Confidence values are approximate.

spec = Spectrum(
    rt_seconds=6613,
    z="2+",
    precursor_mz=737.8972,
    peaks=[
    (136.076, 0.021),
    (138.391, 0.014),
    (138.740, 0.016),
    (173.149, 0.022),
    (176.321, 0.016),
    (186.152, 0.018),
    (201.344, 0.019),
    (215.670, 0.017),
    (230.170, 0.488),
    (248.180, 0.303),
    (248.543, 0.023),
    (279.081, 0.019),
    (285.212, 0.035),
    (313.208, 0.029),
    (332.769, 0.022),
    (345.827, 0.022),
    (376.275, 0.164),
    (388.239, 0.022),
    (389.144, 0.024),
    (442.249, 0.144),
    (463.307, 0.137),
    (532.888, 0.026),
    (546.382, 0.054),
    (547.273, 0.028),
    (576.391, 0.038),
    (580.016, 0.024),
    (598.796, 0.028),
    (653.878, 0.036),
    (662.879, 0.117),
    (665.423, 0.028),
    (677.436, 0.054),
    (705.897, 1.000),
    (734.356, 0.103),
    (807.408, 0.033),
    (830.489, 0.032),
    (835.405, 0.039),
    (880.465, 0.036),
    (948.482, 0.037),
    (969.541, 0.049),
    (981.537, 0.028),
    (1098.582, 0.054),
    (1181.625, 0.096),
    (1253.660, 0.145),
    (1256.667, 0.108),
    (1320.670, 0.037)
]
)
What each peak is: 376.275 y1 +K[+229.1629], 463.307 y2 +S, 576.391 y3 +L, 677.436 y4 +T, 969.541 y6 +YE, 1098.582 y7 +E, 442.249 b2-CH4SO, 734.356 b4-CH4SO, 835.405 b5-CH4SO, 948.482 b6-CH4SO, 705.897 precursor-CH4SO++, 136.076 immonium Y, 230.170 whole tag
Candidate sequences:
1) [+229.1629]-M[+15.9949]EYETLSK[+229.1629] (confidence 90%)
Modifications: a TMT 6/10/11-plex tag on the N-terminus, oxidation on M1 and a TMT 6/10/11-plex tag on K8
Chemical formula: C59[13C]8H109N11[15N]2O21S
Calculated mass: 1473.7791 Da
Bonds covered: 6 of 7
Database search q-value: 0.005
Stretches of unproven order: Y3-E4

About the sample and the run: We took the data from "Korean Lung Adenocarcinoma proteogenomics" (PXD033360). The material is from Homo sapiens. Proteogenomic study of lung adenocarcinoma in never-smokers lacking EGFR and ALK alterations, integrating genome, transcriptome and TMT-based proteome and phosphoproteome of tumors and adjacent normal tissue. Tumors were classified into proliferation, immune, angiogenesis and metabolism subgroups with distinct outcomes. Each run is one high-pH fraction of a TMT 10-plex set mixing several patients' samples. Sample details: material: lung tissue; clinical group: never-smoker lung adenocarcinoma without EGFR or ALK alteration; extract: tryptic peptides, high-pH reversed-phase fraction, global proteome; fraction: 4. Enzyme: trypsin. Fragmentation was carried out by HCD, with Q Exactive as the instrument.